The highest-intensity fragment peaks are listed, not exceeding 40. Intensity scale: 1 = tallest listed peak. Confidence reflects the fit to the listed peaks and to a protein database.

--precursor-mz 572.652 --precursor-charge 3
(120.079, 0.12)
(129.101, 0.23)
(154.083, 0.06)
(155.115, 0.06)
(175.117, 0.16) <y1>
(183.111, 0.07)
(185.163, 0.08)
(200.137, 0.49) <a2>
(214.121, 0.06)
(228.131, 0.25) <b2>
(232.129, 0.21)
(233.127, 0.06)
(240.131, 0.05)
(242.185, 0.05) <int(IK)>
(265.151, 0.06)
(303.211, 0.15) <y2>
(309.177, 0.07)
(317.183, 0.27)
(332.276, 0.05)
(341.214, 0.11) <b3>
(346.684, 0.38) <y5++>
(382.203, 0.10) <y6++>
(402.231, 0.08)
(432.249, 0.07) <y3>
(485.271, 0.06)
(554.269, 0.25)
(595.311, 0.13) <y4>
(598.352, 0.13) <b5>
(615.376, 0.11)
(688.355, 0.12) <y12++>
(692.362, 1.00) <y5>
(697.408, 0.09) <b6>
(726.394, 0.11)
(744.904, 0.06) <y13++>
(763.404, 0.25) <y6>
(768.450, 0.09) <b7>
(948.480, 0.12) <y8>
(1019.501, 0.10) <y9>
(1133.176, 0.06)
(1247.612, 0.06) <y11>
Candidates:
- NLIKEVAGQAPYEKR (confidence 0.99)
Chemical formula: C76H126N22O23 | Theoretical neutral mass: 1714.9366 Da | Intensity explained: 65% | Backbone bonds with an ion: 12 of 14 | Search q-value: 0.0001 | Neutral mass: 1714.934 Da | Order taken from the database: N1-L2, G8-Q9

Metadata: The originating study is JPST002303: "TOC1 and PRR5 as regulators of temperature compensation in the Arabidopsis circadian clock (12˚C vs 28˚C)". The material is from Arabidopsis thaliana. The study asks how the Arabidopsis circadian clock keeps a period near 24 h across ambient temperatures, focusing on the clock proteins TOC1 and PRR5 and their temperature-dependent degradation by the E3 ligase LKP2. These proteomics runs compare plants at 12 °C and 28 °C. Cleaved with trypsin. MS2 spectra: HCD, acquired on Orbitrap Exploris 480.